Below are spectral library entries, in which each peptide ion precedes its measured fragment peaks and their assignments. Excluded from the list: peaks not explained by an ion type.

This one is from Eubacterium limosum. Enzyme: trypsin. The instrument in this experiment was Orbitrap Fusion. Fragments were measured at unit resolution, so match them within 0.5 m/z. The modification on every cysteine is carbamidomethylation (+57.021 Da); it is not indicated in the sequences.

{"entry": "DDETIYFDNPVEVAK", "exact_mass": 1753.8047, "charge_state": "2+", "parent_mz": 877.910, "mz_values": [443.2, 446.3, 556.2, 574.2, 642.3, 719.3, 720.3, 737.2, 756.5, 757.5, 811.5, 866.3, 868.8, 871.5, 999.4, 1000.3, 1018.5, 1019.5, 1113.3, 1181.5, 1182.5, 1294.6, 1537.7, 1538.6, 1608.6], "intensity_values": [109, 68, 491, 113, 100, 75, 128, 303, 235, 84, 55, 154, 210, 112, 210, 70, 610, 148, 72, 999, 474, 93, 175, 133, 139], "label": ["b4-18", "y4", "b5-18", "b5", "y6", "b6-18", "b6-17", "b6", "y7", "y7+i", "y14-18(2+)", "b7-18", "p-18(2+)", "y8", "b8", "b8+i", "y9", "y9+i", "b9", "y10", "y10+i", "y11", "b13", "b13+i", "b14"]}
Match confidence: high

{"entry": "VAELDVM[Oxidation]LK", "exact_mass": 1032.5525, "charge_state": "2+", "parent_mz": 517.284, "mz_values": [171.1, 243.1, 260.1, 300.1, 407.2, 413.3, 414.2, 423.3, 432.4, 506.3, 508.4, 528.4, 621.2, 627.2, 734.4, 735.3, 774.3, 863.5, 864.4, 887.4], "intensity_values": [400, 58, 123, 219, 174, 228, 65, 191, 137, 224, 195, 104, 427, 77, 505, 186, 181, 999, 372, 38], "label": ["b2", "y2-17", "y2", "b3", "y3", "b4", "b4+i", "y7-18(2+)", "y7(2+)", "y4", "p-18(2+)", "b5", "y5", "b6", "y6", "y6+i", "b7", "y7", "y7+i", "b8"]}
Match confidence: high

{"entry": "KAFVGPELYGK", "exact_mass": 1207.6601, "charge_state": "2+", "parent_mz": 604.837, "mz_values": [367.5, 418.3, 446.4, 480.6, 595.5, 689.4, 729.4, 763.5, 862.5, 1009.5, 1080.7, 1081.6], "intensity_values": [131, 129, 164, 172, 999, 128, 152, 671, 190, 493, 727, 245], "label": ["y3", "a4", "b4", "y4", "p-18(2+)", "y6-17", "b7", "y7", "y8", "y9", "y10", "y10+i"]}
Match confidence: high